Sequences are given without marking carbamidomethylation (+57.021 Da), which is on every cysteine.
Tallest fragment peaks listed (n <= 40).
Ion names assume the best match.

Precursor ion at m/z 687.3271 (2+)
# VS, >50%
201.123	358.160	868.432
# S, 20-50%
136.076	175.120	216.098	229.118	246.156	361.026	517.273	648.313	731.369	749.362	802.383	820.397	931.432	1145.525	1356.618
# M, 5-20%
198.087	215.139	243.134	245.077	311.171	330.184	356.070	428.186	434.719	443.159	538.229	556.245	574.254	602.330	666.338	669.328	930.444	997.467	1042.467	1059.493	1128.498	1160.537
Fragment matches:
136.076: Imm-Y
175.120: y1
246.156: y2
434.719: y7++
556.245: b9-NH3++
602.330: y5
731.369: y6
868.432: y7
997.467: y8
1128.498: b9
1160.537: y9
Match: [Carbamyl]-GIYEHELQDAR
Match confidence: fair, 75%

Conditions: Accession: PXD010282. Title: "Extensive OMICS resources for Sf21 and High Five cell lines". The study covers Spodoptera frugiperda and Trichoplusia ni. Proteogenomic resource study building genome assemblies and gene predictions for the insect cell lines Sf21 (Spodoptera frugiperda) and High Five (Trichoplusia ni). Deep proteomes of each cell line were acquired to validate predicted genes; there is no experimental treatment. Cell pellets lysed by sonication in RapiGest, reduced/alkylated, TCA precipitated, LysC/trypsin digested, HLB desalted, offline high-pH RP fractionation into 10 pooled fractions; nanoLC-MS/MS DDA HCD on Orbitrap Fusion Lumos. Recorded for this sample: strain: High Five; material: cells; extract: tryptic peptides, high pH reversed-phase prefractionated; method: MaxQuant Andromeda peak list, HCD FTMS. Digestion was done with trypsin. Where isotope peaks gave a fragment's charge, it was converted to its singly charged m/z.